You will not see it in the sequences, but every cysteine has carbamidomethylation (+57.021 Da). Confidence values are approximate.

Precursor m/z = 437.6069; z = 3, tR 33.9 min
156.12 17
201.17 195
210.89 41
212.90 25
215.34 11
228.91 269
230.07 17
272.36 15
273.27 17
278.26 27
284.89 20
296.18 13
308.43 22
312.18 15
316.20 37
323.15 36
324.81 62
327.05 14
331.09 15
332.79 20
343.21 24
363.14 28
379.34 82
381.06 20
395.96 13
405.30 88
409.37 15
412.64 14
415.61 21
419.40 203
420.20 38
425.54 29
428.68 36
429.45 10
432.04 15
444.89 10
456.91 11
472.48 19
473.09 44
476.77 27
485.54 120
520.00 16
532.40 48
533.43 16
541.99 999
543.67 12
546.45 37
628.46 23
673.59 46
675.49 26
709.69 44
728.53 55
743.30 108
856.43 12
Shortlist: {"DIIIKPIITER": "95%"}
Calculated mass: 1309.7969 Da | Precursor error: +1.5 ppm | Intensity explained: 47% | Bond coverage: 5 of 10 | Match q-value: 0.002 | Order not shown by the fragments: D1-I2, I4-K5, T9-R11
Annotated peaks: 541.99 y9++, 201.17 a2+, 485.54 y8++, 405.30 y3+, 728.53 y6+, 316.20 y5++

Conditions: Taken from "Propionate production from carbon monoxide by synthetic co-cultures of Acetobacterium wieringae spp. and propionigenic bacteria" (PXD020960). Species listed for the study: Acetobacterium wieringae and Anaerotignum neopropionicum DSM 3847. Experimental condition: strain: Acetobacterium wieringae strain JM + Anaerotignum neopropionicum DSM 3847; material: cell pellet; treatment: carbon monoxide with 20 mM acetate; medium: basal medium with 1 mM formate, 0.1 g/L yeast extract, 20 mM acetate, CO/N2/CO2 (50:30:20) headspace; time: day 15; extract: SDS lysate, in-gel trypsin digest; fraction: gel slice 4. Digestion protease: trypsin. The mass spectrometer used was LTQ Orbitrap, with CID as the fragmentation method. Fragment masses are of low resolution, good to about 0.5 m/z.